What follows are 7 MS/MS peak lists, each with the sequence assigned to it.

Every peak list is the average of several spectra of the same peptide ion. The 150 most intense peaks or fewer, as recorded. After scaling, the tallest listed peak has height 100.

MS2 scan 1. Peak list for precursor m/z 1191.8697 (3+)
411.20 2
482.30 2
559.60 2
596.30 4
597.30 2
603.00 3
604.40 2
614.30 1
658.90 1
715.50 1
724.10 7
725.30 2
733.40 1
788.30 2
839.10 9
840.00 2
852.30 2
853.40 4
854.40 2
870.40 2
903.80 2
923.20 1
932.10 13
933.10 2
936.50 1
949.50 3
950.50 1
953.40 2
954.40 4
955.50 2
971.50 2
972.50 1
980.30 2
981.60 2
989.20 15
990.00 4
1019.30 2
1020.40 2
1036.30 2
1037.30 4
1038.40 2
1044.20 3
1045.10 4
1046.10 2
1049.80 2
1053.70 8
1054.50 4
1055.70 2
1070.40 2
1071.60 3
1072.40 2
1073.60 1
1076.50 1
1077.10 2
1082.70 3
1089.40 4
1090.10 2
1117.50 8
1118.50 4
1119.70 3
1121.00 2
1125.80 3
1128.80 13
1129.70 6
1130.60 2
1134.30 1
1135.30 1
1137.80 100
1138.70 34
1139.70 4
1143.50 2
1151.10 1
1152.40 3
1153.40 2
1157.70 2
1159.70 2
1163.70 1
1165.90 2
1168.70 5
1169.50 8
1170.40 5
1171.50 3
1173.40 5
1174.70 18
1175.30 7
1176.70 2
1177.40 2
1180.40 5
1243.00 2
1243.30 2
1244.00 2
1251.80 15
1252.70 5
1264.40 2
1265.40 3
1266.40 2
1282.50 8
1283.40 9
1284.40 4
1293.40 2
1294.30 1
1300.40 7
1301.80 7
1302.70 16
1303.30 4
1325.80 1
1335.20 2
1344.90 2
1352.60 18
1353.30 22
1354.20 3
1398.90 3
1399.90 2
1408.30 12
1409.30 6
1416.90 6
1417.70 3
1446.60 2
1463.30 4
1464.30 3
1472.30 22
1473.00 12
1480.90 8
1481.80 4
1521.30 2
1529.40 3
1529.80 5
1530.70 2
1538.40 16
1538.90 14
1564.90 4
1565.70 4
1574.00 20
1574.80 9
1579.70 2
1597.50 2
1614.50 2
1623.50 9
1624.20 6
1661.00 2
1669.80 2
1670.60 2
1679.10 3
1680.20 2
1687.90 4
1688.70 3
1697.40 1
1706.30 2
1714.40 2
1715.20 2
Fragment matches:
1117.50  y10
839.10  y15^2
932.10  y17^2
989.20  y18^2
1053.70  y19^2
1137.80  y21^2
1251.80  y23^2
1352.60  y25^2
1480.90  y27^2
1538.40  y28^2
1574.00  y29^2
1623.50  y30^2
1687.90  y31^2
971.50  b9
596.30  b6-H2O
853.40  b8-NH3
954.40  b9-NH3
1169.50  b11-H2O
1282.50  b12-H2O
1128.80  y21-H2O^2 or y21-NH3^2
854.40  b8-NH3 isotope
955.50  b9-NH3 isotope
972.50  b9 isotope
1118.50  y10 isotope
Assignment: QAEVADQQTTDLPAENGETENQSPASEEEKEAK - 0.99
Intensity explained: 38%

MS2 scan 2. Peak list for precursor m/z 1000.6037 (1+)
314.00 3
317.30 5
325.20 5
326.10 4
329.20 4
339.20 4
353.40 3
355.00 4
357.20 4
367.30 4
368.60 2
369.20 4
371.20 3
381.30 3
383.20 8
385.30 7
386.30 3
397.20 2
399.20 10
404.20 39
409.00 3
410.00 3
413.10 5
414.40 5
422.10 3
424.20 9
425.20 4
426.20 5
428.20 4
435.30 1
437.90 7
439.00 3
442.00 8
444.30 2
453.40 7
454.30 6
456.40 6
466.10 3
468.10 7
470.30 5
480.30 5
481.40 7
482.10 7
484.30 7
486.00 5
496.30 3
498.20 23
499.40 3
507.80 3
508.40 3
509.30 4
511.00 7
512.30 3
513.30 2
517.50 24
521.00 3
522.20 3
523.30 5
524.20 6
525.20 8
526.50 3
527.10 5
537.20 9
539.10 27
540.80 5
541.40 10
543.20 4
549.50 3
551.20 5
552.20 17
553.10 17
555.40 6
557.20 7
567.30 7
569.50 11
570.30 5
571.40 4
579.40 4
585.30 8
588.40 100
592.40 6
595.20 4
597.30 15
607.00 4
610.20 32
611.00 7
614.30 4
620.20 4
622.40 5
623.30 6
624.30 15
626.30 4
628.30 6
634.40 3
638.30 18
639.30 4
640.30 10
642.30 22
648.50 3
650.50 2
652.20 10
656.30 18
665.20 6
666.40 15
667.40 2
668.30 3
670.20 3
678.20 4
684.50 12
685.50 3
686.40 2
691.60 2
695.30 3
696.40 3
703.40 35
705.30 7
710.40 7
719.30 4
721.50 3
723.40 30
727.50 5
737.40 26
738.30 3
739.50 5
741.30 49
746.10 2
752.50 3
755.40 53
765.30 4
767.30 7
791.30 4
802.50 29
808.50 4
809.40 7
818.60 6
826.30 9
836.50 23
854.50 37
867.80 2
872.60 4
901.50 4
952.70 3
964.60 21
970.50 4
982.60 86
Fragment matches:
404.20  y4
517.50  y5
588.40  y6
703.40  y7
802.50  y8
597.30  b6
684.50  b7
741.30  b8
854.50  b9
666.40  b7-H2O
723.40  b8-H2O
836.50  b9-H2O
569.50  a6
656.30  a7
982.60  prec-H2O
667.40  b7-H2O isotope
685.50  b7 isotope
Assignment: VVVDALSGLK - 0.99
Intensity explained: 39%

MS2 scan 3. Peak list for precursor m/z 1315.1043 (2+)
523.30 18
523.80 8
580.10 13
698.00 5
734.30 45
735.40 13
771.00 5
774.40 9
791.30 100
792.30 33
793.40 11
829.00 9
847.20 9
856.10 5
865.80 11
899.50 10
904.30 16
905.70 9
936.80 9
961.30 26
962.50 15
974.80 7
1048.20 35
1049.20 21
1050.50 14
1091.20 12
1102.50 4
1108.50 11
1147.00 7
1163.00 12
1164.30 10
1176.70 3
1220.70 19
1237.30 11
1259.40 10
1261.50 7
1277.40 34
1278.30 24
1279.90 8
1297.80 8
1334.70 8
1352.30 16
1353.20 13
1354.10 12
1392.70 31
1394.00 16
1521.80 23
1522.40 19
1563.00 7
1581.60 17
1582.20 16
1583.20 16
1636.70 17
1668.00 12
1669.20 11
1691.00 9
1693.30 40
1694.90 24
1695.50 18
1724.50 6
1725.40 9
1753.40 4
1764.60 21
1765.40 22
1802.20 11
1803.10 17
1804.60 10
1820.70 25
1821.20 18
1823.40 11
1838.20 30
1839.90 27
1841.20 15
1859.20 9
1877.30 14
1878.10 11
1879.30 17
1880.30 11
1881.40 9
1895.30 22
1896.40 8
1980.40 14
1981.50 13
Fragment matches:
523.30  y5
580.10  y6
734.30  y8
791.30  y9
904.30  y10
961.30  y11
1048.20  y12
1220.70  y14
1277.40  y15
1392.70  y16
1521.80  y17
1636.70  y18
1693.30  y19
1764.60  y20
1108.50  b11
1237.30  b12
1352.30  b13
1581.60  b16
1820.70  b19-H2O
847.20  b8-H2O or y19^2
735.40  y8 isotope
792.30  y9 isotope
1049.20  y12 isotope
1278.30  y15 isotope
1353.20  b13 isotope
1765.40  y20 isotope
Assignment: STLFLSTDAGDEDGGDSGLGPGGPPGPR - 0.99
Intensity explained: 50%

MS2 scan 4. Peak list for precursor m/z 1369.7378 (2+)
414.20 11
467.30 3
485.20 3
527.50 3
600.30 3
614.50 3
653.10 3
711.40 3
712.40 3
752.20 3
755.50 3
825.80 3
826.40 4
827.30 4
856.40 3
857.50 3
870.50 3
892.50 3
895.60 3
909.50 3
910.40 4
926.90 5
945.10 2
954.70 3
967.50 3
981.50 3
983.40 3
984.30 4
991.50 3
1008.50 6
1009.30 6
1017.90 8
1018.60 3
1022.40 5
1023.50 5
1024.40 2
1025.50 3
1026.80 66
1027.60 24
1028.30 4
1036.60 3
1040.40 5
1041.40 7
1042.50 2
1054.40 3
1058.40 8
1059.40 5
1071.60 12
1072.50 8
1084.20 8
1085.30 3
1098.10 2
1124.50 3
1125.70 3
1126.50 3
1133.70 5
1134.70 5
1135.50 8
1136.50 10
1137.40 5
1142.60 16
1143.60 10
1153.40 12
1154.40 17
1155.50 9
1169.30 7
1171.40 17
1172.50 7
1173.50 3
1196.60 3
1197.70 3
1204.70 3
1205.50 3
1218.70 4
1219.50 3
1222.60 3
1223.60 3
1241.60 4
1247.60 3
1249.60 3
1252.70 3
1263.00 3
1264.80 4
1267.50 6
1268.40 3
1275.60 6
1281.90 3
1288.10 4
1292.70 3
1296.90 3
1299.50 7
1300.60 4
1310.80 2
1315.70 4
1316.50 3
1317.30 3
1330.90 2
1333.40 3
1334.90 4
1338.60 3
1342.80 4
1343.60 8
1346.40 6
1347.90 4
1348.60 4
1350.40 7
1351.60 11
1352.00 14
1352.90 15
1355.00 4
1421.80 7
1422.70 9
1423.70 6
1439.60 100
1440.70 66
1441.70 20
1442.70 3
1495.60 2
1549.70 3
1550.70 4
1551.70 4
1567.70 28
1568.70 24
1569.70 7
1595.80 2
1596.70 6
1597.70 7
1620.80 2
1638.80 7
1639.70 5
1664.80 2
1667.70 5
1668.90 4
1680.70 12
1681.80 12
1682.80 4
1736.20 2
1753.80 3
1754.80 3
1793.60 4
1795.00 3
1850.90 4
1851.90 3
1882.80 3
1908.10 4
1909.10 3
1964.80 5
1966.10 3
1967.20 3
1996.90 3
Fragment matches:
414.20  y4
856.40  y8
984.30  y9
1071.60  y10
1142.60  y11
1241.60  y12
1439.60  y14
1567.70  y15
1680.70  y16
1850.90  y18
1908.10  y19
1026.80  y21^2
1058.40  b12
1171.40  b13
1299.50  b14
1596.70  b17
1667.70  b18
1882.80  b20
1996.90  b21
1422.70  y14-NH3
1549.70  y15-H2O
1550.70  y15-NH3
1040.40  b12-H2O
1041.40  b12-NH3
1153.40  b13-H2O
1154.40  b13-NH3
1042.50  b12-NH3 isotope
1059.40  b12 isotope
1072.50  y10 isotope
1143.60  y11 isotope
1155.50  b13-NH3 isotope
1172.50  b13 isotope
1300.60  b14 isotope
1423.70  y14-NH3 isotope
1440.70  y14 isotope
1551.70  y15-NH3 isotope
1568.70  y15 isotope
1597.70  b17 isotope
1681.80  y16 isotope
1851.90  y18 isotope
1909.10  y19 isotope
Assignment: STNVAVDSGGGLLKPTVASQNQSLPVAK - 0.99
Intensity explained: 53%

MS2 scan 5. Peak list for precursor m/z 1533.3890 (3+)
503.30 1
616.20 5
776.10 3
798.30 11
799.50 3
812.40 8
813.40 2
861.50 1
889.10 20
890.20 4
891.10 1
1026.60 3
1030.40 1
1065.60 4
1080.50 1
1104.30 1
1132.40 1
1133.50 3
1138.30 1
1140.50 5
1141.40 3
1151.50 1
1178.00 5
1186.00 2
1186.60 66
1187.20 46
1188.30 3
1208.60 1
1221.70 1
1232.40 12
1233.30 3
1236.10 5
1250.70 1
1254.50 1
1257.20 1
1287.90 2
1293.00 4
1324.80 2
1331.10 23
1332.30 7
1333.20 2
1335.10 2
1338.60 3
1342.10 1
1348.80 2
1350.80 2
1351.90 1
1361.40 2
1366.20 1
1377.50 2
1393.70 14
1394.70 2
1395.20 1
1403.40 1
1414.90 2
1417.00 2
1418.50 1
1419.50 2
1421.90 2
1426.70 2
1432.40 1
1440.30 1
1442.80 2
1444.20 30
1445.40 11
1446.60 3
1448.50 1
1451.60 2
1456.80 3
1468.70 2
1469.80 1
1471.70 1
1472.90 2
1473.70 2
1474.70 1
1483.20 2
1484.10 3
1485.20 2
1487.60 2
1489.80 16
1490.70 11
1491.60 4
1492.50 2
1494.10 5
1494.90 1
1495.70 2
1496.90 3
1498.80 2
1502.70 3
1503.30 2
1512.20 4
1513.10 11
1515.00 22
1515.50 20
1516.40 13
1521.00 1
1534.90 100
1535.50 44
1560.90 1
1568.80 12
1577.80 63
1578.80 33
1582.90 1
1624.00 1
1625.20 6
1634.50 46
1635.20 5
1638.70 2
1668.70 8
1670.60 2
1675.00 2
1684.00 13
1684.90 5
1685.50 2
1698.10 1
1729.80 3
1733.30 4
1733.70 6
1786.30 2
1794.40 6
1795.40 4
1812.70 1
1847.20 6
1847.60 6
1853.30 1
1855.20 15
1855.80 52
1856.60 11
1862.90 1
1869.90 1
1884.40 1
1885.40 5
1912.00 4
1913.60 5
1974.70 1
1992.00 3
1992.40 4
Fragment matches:
812.40  y6
1026.60  y8
1140.50  y9
1668.70  y15
1186.60  y22^2
1236.10  y23^2
1293.00  y24^2
1393.70  y26^2
1577.80  y30^2
1634.50  y31^2
1684.00  y32^2
1733.70  y33^2
1855.80  y35^2
1912.00  y36^2
1992.00  y37^2
616.20  b5
1133.50  b9
1232.40  b10
1729.80  b33^2
1568.80  y30-H2O^2
1625.20  y31-H2O^2
1426.70  b12-H2O
813.40  y6 isotope
1141.40  y9 isotope
1233.30  b10 isotope
Assignment: Q[Gln->pyro-Glu]FDELC[Carbamidomethyl]IPFVVIPATVSNNVPGSDFSIGADTALNTIC[Carbamidomethyl]TTC[Carbamidomethyl]DR - 0.90
Intensity explained: 35%

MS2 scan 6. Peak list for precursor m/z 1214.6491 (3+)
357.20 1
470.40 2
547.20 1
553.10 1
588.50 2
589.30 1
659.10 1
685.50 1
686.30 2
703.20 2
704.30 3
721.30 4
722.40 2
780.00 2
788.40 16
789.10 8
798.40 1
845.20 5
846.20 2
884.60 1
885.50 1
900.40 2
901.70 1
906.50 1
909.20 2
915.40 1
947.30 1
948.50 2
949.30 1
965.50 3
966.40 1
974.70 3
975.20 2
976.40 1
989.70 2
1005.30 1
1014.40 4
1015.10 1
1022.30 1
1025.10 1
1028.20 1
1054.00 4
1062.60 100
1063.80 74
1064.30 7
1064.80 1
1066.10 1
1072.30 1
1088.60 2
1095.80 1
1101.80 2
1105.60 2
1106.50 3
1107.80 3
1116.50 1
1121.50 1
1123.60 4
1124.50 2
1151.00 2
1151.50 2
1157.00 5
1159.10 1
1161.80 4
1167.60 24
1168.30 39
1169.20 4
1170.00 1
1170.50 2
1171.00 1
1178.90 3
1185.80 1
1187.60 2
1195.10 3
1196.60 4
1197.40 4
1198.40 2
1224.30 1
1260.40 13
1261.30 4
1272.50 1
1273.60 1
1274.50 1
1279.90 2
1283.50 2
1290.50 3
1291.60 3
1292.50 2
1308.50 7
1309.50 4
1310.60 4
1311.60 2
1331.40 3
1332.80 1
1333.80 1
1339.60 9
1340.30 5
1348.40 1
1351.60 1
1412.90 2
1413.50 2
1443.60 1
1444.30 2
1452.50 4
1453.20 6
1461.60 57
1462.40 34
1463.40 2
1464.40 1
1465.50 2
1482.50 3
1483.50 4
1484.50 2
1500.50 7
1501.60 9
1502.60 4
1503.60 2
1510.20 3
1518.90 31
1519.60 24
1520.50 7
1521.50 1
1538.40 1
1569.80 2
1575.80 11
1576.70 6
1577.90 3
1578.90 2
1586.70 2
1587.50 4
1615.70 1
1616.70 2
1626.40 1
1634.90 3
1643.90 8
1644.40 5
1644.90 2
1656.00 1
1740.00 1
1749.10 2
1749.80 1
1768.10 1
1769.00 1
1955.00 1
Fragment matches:
1575.80  y14
788.40  y14^2
909.20  y16^2
1062.60  y19^2
1167.60  y21^2
1260.40  y23^2
1339.60  y25^2
1461.60  y27^2
1518.90  y28^2
721.30  b7
1123.60  b11
1308.50  b13
1586.70  b30^2
704.30  b7-NH3
1106.50  b11-NH3
1290.50  b13-H2O
1501.60  b15-NH3
722.40  b7 isotope
1124.50  b11 isotope
1291.60  b13-H2O isotope
1309.50  b13 isotope
1502.60  b15-NH3 isotope
1576.70  y14 isotope
Assignment: SSFGNLDPFGTGQPLPPLQIPQQTSQHSIVLPLK - 0.90
Intensity explained: 43%

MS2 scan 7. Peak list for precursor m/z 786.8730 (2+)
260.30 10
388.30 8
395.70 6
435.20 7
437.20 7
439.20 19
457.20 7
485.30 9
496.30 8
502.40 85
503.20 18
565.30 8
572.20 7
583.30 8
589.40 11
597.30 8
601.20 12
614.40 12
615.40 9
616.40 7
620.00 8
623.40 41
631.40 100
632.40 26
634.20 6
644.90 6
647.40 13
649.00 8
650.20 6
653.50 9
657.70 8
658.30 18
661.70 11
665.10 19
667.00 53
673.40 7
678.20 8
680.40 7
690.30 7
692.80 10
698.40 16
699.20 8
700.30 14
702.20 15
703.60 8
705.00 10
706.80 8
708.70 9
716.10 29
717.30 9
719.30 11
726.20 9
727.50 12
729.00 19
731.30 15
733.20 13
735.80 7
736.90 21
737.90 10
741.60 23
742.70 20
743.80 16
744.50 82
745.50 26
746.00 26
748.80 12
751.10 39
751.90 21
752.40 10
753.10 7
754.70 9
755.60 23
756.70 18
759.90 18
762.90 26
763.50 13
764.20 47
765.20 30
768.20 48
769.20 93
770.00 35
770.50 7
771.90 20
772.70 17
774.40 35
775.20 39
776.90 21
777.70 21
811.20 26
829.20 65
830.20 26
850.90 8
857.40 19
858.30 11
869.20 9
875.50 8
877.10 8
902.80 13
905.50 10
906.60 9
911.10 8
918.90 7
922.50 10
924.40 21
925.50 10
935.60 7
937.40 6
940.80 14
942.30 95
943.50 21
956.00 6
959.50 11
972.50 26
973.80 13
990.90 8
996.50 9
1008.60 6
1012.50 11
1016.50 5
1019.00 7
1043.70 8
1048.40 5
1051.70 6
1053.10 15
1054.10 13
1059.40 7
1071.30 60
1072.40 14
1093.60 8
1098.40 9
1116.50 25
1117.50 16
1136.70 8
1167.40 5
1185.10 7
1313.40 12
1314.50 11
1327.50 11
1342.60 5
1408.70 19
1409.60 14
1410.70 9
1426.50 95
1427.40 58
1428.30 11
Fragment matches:
388.30  y3
631.40  y5
744.50  y6
857.40  y7
972.50  y8
1059.40  y9
1116.50  y10
623.40  y11^2
667.00  y12^2
731.30  y13^2
457.20  b4
601.20  b6
716.10  b7
829.20  b8
942.30  b9
1071.30  b10
1313.40  b12
1426.50  b13
811.20  b8-H2O
1167.40  b11-H2O
777.70  prec-H2O^2
632.40  y5 isotope
745.50  y6 isotope
830.20  b8 isotope
858.30  y7 isotope
1072.40  b10 isotope
1117.50  y10 isotope
1314.50  b12 isotope
1427.40  b13 isotope
Assignment: Q[Gln->pyro-Glu]ESEGSDLLENQIK - 0.99
Intensity explained: 37%

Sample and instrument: The origin of the sample is Rattus norvegicus. Frag. method: CID. Fragments were measured at unit resolution, so match them within 0.5 m/z.